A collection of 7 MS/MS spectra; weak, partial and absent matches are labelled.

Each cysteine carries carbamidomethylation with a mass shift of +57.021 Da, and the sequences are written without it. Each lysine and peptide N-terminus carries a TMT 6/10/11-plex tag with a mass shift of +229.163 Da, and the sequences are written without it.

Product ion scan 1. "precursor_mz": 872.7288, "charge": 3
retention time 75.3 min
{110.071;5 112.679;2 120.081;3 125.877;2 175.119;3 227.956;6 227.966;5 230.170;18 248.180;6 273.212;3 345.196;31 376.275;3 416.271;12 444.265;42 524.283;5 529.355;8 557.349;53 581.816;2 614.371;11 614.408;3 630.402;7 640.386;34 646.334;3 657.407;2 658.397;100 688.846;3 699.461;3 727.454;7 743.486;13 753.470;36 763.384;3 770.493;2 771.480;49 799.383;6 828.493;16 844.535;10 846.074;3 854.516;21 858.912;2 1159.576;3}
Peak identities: no assignments
Sequences that fit: unassigned

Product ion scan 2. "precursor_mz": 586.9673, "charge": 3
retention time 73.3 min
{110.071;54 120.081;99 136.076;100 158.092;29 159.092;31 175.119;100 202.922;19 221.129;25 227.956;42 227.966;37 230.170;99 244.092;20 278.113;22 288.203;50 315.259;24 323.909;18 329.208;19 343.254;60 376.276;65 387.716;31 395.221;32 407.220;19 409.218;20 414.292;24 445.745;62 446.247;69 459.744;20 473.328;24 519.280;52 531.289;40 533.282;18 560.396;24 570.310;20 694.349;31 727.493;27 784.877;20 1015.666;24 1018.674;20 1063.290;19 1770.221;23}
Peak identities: no assignments
Sequences that fit: unknown

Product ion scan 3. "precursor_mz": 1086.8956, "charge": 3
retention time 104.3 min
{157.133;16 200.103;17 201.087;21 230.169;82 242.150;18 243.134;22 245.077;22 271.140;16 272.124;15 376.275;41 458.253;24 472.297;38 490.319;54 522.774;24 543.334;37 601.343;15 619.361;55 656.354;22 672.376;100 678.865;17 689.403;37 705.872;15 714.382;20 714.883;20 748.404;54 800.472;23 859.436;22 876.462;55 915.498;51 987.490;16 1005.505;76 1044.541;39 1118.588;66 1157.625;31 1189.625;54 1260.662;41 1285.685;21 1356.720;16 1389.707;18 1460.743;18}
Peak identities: 230.169 cleaved tag; 490.319 b5 2+; 1285.685 y11; 987.490 b14 2+
Sequences that fit:
  LAKAHGSQCGFCTPGIVM[Oxidation]SM[Oxidation]YALLR: tentative, 45%

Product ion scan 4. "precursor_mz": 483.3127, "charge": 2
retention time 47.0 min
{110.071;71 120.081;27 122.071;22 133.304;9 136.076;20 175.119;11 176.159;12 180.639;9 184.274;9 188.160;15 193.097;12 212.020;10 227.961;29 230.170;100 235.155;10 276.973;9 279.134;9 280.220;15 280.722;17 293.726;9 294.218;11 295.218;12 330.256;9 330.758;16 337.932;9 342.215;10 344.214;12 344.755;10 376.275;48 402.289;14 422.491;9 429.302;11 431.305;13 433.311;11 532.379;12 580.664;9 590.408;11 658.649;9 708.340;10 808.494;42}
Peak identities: no assignments
Sequences that fit: none found

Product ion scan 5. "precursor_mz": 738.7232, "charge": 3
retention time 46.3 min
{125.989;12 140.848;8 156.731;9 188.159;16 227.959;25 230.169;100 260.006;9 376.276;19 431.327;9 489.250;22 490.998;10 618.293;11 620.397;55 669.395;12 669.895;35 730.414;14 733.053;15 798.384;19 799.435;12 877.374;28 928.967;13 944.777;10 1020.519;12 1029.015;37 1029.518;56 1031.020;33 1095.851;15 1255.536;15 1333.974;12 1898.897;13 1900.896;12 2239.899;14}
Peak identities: 230.169 cleaved tag; 620.397 y3; 877.374 b7; 489.250 b3; 376.276 y1; 733.053 parent-NH3 3+; 669.395 y8 2+; 618.293 b4
Sequences that fit:
  GSDESGDGSESKPFK: good, 85%
Species: Drosophila melanogaster

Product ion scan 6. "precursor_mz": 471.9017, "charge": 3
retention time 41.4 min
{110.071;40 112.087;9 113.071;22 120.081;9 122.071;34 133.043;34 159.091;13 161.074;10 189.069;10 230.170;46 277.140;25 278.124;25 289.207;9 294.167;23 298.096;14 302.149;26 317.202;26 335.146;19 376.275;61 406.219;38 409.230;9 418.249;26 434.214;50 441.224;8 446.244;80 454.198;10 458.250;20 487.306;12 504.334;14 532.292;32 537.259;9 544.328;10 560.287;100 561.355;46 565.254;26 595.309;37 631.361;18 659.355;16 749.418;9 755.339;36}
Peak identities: no assignments
Sequences that fit: no confident match

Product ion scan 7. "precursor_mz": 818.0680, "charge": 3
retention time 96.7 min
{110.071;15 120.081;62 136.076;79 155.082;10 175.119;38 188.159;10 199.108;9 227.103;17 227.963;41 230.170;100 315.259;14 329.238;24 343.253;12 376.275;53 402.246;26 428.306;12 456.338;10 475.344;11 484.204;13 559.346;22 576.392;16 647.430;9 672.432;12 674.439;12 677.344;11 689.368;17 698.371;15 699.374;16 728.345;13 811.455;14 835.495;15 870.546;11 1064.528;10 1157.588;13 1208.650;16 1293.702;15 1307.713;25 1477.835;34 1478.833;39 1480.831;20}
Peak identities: no assignments
Sequences that fit: unknown

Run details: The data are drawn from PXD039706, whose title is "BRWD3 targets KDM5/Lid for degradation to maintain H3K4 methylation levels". The sample derives from Drosophila melanogaster. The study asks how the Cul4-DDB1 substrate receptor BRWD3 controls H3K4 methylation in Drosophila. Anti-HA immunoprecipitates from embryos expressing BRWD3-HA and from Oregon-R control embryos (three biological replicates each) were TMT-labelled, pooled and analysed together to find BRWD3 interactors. Recorded for this sample: material: embryos; time: 18-24 h after egg laying; extract: anti-HA immunoprecipitation; mixed conditions: BRWD3-HA IP and Oregon-R control IP, 3 replicates each. Enzyme used for proteolysis: trypsin. How were the spectra acquired? On Orbitrap Fusion, using HCD.